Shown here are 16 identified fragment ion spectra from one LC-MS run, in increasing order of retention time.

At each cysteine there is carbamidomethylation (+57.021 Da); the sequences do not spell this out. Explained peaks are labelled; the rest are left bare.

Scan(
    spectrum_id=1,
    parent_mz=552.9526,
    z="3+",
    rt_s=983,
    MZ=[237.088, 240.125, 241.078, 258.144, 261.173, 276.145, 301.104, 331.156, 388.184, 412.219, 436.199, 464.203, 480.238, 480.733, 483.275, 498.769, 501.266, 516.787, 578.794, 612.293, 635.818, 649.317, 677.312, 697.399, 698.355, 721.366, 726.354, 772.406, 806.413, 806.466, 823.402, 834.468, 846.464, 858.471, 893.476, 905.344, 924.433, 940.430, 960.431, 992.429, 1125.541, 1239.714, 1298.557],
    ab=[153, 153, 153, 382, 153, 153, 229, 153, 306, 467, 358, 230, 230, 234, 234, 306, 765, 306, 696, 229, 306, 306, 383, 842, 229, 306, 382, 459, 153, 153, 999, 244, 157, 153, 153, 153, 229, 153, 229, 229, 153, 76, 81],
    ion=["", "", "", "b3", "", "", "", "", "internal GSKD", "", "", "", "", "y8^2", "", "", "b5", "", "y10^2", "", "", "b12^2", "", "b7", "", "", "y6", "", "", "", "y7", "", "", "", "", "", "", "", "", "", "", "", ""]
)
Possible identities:
  LGSKDPVHPNDHVNK (high, 90%)
Calculated monoisotopic mass: 1655.8380 Da; Error: -1.2 ppm; Matched intensity: 40%; Cleavages seen: 6 of 14; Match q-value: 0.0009

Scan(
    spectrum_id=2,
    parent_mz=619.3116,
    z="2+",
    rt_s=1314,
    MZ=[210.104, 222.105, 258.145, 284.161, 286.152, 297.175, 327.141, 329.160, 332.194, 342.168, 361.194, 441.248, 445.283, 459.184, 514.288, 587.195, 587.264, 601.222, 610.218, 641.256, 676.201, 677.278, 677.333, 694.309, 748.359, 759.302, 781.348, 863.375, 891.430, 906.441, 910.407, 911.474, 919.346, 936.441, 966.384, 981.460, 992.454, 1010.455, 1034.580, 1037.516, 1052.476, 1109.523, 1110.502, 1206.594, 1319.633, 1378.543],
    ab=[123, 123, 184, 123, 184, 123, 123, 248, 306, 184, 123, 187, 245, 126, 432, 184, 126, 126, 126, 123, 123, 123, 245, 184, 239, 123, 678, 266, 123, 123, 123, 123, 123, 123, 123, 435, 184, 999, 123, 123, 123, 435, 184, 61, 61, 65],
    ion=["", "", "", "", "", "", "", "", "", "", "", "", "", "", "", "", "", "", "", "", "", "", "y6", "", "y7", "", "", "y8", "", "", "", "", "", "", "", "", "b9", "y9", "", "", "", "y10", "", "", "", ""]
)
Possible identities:
  KVFDATTDNAR (very high, 99%)
Calculated monoisotopic mass: 1236.6099 Da; Error: -1.0 ppm; Matched intensity: 26%; Cleavages seen: 6 of 10; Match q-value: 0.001

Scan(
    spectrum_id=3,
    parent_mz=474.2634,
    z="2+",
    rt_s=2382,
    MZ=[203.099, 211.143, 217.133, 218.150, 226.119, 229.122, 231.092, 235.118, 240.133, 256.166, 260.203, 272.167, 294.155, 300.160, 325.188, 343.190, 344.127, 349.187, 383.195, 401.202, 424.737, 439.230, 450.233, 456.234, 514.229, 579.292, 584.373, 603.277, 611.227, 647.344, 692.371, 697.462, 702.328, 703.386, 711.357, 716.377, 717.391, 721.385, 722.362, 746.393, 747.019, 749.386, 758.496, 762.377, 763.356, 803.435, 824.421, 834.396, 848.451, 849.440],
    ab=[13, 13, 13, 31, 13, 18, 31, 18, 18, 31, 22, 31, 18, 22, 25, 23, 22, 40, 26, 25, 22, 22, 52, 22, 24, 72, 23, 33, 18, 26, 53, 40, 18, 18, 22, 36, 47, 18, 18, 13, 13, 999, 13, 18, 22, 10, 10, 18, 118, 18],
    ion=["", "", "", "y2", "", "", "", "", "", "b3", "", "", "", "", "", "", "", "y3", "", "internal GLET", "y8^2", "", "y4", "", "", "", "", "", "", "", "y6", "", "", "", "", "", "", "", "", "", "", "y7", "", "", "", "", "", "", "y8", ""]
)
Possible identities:
  VVGLETMAK (very high, 99%)
Calculated monoisotopic mass: 946.5158 Da; Error: -3.7 ppm; Matched intensity: 60%; Cleavages seen: 6 of 8; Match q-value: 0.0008

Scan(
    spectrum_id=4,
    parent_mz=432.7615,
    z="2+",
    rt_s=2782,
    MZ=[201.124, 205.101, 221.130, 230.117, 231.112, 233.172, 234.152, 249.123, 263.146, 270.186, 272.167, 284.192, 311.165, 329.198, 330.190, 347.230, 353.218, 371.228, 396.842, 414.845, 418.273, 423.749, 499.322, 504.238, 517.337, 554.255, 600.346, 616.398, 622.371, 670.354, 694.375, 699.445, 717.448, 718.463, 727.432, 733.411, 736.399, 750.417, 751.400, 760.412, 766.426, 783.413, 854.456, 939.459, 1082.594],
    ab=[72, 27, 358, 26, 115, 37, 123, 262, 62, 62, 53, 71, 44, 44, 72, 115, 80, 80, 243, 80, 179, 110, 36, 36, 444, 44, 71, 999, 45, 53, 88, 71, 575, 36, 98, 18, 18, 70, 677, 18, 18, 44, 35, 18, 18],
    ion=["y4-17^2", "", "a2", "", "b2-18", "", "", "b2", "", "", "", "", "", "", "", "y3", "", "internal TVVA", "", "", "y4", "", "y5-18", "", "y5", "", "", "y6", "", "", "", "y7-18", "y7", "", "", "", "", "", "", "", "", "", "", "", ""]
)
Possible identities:
  FTVVALSK (very high, 99%)
Calculated monoisotopic mass: 863.5117 Da; Error: -3.7 ppm; Matched intensity: 57%; Cleavages seen: 5 of 7; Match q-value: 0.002

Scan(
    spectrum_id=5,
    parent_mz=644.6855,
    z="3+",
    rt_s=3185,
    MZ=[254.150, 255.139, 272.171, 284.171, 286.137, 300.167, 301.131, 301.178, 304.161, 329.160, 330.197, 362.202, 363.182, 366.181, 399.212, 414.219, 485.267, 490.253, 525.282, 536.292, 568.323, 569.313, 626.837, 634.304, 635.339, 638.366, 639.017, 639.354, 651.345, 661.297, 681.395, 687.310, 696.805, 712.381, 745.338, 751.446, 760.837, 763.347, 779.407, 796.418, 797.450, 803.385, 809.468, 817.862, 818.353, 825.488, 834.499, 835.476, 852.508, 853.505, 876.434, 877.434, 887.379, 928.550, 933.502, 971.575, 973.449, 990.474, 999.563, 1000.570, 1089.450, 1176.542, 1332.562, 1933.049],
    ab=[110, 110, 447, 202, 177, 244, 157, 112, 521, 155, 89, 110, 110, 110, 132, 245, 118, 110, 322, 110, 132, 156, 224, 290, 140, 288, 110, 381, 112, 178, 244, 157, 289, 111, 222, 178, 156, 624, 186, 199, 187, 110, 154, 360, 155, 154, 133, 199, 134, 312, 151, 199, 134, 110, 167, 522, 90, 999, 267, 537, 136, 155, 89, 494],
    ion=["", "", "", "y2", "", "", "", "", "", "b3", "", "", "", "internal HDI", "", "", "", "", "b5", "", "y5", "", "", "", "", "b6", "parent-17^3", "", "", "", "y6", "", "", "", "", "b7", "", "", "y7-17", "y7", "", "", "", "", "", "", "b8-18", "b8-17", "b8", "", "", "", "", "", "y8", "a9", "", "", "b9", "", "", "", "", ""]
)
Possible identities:
  GDRPVILTFHDIGLNHK (very high, 99%)
Calculated monoisotopic mass: 1931.0377 Da; Error: -1.6 ppm; Matched intensity: 25%; Cleavages seen: 10 of 16; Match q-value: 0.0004

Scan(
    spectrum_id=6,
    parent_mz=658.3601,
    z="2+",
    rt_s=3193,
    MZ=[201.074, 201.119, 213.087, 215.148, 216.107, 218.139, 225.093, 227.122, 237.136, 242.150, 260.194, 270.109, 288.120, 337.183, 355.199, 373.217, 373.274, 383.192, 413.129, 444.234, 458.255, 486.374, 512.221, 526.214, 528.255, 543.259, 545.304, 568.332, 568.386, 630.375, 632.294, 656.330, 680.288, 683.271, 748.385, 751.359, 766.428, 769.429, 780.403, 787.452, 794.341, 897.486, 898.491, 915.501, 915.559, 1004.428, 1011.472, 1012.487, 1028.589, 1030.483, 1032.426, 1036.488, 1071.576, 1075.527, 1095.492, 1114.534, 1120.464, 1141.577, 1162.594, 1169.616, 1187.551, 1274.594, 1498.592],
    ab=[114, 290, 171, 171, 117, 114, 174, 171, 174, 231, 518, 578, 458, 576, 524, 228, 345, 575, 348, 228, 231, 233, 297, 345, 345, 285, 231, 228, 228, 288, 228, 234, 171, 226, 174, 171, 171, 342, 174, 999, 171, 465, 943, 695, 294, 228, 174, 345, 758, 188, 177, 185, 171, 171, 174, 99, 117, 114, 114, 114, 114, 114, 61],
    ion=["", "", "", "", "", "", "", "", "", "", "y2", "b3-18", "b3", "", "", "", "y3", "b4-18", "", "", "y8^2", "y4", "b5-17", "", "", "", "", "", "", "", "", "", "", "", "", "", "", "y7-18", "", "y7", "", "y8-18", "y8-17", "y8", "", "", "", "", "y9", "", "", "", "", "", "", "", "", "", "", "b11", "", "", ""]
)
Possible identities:
  EGTLQEGDLILK (very high, 99%)
Calculated monoisotopic mass: 1314.7031 Da; Error: +1.9 ppm; Matched intensity: 43%; Cleavages seen: 7 of 11; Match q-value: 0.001

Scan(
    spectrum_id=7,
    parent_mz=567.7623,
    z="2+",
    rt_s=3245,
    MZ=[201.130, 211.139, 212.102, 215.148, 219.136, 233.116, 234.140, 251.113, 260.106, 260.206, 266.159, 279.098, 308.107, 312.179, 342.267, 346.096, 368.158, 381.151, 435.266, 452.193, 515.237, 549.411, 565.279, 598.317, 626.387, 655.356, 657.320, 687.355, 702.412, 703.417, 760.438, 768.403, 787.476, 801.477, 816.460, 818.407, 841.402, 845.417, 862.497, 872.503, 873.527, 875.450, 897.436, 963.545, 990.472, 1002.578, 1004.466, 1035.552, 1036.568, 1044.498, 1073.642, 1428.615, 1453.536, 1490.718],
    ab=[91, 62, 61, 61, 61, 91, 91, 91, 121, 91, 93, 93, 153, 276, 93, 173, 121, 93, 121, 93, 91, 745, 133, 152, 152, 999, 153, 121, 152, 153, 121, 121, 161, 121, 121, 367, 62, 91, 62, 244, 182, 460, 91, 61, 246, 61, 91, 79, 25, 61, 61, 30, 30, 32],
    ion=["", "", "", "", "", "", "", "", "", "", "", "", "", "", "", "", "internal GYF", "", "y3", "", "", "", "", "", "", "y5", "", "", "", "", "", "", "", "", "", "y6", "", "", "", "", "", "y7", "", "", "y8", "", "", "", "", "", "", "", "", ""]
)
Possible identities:
  GSDGYGYFLR (very high, 99%)
Calculated monoisotopic mass: 1133.5142 Da; Error: -3.6 ppm; Matched intensity: 29%; Cleavages seen: 5 of 9; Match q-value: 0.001

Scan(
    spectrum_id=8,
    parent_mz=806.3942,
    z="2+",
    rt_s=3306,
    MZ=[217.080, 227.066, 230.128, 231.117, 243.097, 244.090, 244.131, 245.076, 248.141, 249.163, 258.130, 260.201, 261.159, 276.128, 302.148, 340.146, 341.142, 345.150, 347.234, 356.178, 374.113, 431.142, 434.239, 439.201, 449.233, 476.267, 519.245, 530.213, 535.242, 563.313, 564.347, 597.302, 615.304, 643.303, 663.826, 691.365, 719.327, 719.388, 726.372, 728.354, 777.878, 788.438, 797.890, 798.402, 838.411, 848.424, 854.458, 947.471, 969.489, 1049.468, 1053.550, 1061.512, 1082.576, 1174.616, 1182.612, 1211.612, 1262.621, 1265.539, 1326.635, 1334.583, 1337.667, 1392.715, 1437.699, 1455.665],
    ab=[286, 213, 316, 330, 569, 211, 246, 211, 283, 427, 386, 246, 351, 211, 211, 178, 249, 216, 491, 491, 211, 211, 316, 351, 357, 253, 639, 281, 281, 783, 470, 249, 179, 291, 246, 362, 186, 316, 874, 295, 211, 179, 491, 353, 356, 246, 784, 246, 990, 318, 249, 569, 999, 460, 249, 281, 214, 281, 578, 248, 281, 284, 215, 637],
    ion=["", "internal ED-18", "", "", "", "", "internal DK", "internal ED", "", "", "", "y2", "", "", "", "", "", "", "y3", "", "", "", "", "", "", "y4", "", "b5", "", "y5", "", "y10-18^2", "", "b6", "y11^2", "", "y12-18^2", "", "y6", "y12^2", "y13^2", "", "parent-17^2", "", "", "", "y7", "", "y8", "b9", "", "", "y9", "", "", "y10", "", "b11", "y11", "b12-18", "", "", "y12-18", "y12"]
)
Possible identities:
  GVEDELDKYSESLK (very high, 99%)
Calculated monoisotopic mass: 1610.7675 Da; Error: +3.9 ppm; Matched intensity: 47%; Cleavages seen: 12 of 13; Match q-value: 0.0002

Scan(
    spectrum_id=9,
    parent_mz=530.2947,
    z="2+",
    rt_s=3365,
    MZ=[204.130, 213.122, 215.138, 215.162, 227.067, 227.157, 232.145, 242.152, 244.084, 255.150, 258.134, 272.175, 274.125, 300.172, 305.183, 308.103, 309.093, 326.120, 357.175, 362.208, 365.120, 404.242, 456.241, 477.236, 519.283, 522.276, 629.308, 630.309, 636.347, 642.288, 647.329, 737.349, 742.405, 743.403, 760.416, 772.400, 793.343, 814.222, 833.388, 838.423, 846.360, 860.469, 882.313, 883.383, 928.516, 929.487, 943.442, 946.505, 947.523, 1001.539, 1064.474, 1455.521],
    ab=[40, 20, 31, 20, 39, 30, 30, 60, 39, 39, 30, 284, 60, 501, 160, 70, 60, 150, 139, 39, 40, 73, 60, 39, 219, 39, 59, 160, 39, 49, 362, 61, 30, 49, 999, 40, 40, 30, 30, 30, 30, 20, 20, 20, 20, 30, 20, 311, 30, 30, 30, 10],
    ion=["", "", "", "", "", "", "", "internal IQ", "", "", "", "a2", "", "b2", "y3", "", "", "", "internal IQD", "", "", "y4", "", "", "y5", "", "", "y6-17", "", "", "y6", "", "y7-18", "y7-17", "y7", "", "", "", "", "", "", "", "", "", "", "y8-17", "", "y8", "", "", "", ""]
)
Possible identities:
  LWIQDVTGK (very high, 99%)
Calculated monoisotopic mass: 1058.5760 Da; Error: -1.1 ppm; Matched intensity: 70%; Cleavages seen: 6 of 8; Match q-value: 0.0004

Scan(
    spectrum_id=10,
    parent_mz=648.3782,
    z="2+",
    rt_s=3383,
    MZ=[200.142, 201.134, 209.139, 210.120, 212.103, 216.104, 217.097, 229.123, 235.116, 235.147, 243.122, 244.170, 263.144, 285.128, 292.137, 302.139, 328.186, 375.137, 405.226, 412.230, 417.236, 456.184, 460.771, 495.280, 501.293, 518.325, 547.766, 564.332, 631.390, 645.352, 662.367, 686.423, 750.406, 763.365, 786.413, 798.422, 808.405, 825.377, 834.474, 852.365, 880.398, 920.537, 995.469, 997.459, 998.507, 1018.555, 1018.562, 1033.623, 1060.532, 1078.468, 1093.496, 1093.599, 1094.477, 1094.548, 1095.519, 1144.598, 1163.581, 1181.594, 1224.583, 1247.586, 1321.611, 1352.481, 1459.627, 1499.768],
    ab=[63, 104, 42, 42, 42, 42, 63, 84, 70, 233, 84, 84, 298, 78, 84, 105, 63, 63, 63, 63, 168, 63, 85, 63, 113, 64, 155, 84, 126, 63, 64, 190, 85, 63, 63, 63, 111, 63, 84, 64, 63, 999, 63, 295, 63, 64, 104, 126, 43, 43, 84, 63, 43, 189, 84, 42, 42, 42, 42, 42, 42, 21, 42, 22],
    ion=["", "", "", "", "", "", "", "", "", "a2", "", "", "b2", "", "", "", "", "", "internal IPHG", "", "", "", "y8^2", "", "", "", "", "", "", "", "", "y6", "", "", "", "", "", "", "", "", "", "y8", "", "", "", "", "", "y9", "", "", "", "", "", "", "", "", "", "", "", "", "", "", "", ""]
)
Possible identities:
  VYIPHGLILDR (high, 90%)
Calculated monoisotopic mass: 1294.7398 Da; Error: +1.6 ppm; Matched intensity: 32%; Cleavages seen: 3 of 10; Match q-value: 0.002

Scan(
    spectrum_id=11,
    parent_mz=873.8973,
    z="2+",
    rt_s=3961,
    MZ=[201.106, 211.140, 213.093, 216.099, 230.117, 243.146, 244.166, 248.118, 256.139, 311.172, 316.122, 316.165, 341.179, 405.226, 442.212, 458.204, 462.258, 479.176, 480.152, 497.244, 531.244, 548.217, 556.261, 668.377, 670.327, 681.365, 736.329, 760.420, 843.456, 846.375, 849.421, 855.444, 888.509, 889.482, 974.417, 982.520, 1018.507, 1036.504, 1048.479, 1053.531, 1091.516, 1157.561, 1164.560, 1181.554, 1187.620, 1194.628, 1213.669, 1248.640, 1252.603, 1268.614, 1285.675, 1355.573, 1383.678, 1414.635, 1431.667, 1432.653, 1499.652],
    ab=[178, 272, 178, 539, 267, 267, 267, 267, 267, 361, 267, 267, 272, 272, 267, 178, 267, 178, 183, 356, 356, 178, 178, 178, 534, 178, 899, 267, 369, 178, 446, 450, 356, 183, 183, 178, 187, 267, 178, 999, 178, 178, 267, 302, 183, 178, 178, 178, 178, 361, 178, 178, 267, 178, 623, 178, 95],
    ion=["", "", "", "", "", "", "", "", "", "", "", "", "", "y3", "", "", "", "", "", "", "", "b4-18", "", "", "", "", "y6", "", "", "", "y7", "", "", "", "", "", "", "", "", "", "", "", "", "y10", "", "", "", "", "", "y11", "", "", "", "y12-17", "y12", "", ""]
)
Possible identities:
  WEYSQGFISEDMVR (high, 90%)
Calculated monoisotopic mass: 1745.7719 Da; Error: +4.6 ppm; Matched intensity: 20%; Cleavages seen: 6 of 13; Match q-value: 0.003

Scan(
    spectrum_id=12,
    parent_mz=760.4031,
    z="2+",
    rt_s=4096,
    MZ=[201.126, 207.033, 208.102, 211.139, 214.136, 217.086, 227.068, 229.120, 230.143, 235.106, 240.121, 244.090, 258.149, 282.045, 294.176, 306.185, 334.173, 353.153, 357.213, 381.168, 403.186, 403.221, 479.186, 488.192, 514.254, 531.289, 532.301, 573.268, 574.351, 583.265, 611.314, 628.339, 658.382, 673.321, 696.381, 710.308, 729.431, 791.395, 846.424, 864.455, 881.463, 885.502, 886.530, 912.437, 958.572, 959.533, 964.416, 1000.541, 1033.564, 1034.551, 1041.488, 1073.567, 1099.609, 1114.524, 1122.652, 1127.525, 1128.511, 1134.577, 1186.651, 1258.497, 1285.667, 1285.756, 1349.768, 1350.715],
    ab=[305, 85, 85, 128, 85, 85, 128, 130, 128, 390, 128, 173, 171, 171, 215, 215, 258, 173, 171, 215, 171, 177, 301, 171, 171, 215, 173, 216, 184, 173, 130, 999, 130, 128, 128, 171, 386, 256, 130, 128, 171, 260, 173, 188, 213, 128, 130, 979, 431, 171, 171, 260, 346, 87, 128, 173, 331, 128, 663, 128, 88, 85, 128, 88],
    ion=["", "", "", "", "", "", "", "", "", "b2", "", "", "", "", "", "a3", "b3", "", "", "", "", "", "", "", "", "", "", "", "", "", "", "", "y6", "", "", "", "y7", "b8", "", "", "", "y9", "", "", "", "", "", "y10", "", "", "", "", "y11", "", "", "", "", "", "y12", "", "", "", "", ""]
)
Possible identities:
  AYVSVDGVAAGILER (high, 90%)
Calculated monoisotopic mass: 1518.8042 Da; Error: -8.3 ppm; Matched intensity: 29%; Cleavages seen: 7 of 14; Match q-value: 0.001

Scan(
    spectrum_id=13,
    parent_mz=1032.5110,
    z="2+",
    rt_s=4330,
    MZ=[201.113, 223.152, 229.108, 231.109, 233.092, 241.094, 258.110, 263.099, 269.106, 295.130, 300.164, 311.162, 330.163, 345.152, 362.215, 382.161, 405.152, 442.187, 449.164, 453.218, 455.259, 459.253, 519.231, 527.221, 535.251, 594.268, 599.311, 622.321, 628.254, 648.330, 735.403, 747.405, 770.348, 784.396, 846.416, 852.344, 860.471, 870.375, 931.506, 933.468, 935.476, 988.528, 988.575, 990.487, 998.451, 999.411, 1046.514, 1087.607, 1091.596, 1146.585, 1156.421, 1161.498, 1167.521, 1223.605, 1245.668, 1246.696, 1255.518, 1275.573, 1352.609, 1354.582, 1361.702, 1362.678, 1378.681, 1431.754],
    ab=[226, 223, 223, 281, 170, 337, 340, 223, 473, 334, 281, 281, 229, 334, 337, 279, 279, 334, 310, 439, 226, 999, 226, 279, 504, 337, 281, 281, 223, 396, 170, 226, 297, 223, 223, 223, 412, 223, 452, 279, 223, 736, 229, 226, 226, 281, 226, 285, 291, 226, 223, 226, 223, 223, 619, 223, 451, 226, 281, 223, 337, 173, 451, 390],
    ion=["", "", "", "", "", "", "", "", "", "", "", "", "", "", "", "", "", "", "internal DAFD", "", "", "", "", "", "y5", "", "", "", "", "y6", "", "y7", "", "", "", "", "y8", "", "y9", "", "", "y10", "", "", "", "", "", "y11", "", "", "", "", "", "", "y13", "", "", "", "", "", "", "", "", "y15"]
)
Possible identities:
  ALDAFDADGTVGAIVLTGSDR (high, 90%)
Calculated monoisotopic mass: 2063.0171 Da; Error: -4.7 ppm; Matched intensity: 22%; Cleavages seen: 9 of 20; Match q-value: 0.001; Organism: Oncorhynchus mykiss

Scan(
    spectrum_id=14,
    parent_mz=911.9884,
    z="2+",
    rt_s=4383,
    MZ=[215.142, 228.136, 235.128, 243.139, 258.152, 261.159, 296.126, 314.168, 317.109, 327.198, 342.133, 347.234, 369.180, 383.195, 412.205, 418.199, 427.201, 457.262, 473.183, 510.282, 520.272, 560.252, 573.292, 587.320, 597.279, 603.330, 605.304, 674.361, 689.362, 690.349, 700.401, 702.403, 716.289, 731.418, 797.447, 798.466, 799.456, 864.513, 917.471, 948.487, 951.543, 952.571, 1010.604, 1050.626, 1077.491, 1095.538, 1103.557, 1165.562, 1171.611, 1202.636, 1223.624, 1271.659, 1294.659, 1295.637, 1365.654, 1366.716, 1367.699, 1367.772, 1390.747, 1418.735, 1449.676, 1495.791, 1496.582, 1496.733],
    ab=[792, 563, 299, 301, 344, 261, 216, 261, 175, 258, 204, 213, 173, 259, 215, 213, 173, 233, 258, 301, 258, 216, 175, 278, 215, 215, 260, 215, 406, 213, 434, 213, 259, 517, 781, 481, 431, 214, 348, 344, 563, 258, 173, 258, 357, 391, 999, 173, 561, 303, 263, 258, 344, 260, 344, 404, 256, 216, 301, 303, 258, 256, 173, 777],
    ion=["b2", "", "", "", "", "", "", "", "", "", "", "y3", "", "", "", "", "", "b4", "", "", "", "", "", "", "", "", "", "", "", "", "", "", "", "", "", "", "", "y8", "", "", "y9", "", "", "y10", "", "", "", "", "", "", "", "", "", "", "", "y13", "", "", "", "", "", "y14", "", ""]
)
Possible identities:
  TILESNDVSGLLAYSLK (high, 90%)
Calculated monoisotopic mass: 1821.9724 Da; Error: -5.6 ppm; Matched intensity: 14%; Cleavages seen: 7 of 16; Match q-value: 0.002

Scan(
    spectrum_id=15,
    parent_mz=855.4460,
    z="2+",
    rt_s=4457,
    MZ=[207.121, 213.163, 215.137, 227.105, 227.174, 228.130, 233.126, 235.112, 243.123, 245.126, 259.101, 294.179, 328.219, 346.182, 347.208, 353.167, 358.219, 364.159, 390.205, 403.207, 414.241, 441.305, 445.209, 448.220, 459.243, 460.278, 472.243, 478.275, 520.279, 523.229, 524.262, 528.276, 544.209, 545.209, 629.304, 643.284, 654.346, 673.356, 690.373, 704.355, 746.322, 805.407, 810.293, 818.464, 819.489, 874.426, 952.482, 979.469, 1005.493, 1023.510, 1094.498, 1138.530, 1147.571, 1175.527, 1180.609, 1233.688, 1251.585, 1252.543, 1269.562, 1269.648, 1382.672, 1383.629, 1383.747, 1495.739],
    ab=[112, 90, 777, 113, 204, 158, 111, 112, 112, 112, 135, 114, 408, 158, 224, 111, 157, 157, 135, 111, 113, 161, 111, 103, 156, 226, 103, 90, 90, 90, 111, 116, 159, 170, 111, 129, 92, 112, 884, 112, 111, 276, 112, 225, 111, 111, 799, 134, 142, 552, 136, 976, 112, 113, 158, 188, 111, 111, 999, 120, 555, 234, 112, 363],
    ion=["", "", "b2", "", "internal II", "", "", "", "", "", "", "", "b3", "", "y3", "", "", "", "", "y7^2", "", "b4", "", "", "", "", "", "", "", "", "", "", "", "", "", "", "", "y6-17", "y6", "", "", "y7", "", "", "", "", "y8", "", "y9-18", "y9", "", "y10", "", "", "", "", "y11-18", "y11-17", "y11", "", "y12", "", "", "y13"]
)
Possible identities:
  TIILMDAFDTELTAR (very high, 99%)
Calculated monoisotopic mass: 1708.8706 Da; Error: +4.0 ppm; Matched intensity: 57%; Cleavages seen: 9 of 14; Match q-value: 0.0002

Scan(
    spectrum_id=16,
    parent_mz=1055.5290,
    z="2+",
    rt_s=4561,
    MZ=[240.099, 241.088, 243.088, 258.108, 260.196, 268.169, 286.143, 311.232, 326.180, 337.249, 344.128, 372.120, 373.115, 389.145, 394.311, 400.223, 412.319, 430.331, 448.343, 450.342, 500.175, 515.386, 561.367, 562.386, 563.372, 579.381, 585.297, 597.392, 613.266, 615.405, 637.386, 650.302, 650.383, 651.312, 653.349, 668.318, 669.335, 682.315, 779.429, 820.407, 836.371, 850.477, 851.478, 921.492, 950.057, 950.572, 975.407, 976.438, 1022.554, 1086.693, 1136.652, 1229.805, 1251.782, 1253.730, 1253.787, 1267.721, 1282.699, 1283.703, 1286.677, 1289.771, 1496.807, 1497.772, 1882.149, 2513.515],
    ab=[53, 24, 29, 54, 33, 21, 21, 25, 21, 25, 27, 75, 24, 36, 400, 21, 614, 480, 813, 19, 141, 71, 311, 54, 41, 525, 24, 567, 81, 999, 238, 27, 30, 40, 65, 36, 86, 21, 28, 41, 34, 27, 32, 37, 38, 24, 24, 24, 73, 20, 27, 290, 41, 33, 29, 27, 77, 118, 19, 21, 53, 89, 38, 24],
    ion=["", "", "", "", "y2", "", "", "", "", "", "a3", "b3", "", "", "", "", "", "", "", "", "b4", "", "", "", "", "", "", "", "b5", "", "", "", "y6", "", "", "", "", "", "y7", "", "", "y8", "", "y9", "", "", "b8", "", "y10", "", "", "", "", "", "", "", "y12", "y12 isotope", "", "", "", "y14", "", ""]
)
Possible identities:
  (-17.03)-QMEQISQFLTAAESFGVIK (high, 90%)
Calculated monoisotopic mass: 2109.0452 Da; Error: -0.9 ppm; Matched intensity: 12%; Cleavages seen: 11 of 18; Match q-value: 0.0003

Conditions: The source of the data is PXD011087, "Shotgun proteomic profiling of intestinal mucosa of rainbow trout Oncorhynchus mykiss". The origin of the sample is Oncorhynchus mykiss. Recorded for this sample: material: posterior intestinal mucosa; treatment: Yersinia ruckeri biotype 2 (A7959-11) bath exposure; time: 3 days post exposure; extract: FASP tryptic digest. Protease: trypsin. Which instrument? TripleTOF 5600.